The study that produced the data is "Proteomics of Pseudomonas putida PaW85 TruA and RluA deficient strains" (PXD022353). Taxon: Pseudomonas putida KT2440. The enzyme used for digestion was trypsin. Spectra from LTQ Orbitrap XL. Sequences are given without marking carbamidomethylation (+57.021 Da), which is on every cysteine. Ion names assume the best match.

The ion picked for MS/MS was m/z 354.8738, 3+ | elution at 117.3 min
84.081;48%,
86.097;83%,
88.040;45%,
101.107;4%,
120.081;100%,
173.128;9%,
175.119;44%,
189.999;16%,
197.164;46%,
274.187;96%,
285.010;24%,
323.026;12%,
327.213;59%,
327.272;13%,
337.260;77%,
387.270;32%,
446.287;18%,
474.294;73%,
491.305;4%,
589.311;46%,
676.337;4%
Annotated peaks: {"y1 +R": 175.119, "y2 +V": 274.187, "y3 +L": 387.270, "b3 +RLG": 327.213, "b5 +FD": 589.311, "b6 +S": 676.337, "imm(L/I)": 86.097, "imm(D)": 88.040, "imm(F)": 120.081}
Candidate sequences:
#1 RLGFDSLVR, 99%
Chemical formula: C47H79N15O13
Mass error: +1.3 ppm
Matched intensity: 60%
Cleavages seen: 5 of 8
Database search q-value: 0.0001
Species: Pseudomonas putida
Order not fixed by the main ion series: R1-G3, F4-D5